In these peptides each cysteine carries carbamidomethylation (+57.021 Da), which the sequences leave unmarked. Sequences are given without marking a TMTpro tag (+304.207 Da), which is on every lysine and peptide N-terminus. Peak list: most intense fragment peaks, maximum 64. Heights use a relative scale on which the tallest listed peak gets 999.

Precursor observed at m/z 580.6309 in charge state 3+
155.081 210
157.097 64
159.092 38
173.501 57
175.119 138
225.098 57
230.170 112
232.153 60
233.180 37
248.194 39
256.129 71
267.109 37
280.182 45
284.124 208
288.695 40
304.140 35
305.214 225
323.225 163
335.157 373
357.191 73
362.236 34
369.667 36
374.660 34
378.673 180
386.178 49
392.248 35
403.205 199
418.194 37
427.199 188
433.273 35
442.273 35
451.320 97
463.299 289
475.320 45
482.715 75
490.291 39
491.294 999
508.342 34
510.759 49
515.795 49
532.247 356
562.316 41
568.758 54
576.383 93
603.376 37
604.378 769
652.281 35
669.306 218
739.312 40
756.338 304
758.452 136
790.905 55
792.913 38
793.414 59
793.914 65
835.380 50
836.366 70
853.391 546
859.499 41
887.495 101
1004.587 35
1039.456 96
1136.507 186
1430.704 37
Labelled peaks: y(1) 175.119; y(3) 403.205; y(4) 532.247; y(5) 669.306; y(5)++ 335.157; y(6) 756.338; y(6)++ 378.673; y(7) 853.391; y(7)++ 427.199; y(9) 1039.456; y(10) 1136.507; y(10)++ 568.758; b(1) 491.294; b(2) 604.378; b(4) 758.452; b(5) 887.495; y(3)-NH3 386.178; y(5)-NH3 652.281; y(6)-NH3 739.312; y(6)-H2O++ 369.667; y(7)-H2O 835.380; y(7)-NH3 836.366; y(7)-H2O++ 418.194; y(8)-H2O++ 482.715; a(1) 463.299; a(2) 576.383; a(5) 859.499; int(PG) 155.081; int(SH) 225.098; int(HE) 267.109; int(PGE) 284.124; immonium W 159.092; intact tag 305.214
Best match: WLPGEPSHENNR
ID confidence: 0.99
PTMs: only the fixed ones
Chemical formula: C70[13C]7H115N21[15N]2O23
Theoretical neutral mass: 1738.8712 Da
Share of listed intensity explained: 80%
Bonds covered: 10 of 11
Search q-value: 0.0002
Protein: Macrophage mannose receptor 1 (Mrc1, D3ZD31)
Residues: 455-466
Measured neutral mass: 1738.871 Da
Order not shown by the fragments: none

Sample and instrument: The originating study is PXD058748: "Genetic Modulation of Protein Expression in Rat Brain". Sampled organism(s): Rattus norvegicus. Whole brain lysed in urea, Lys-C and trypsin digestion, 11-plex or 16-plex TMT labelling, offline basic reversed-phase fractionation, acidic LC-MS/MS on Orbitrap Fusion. Recorded for this sample: material: whole brain. Enzyme: trypsin. Acquisition details: instrument Orbitrap Fusion, fragmentation HCD.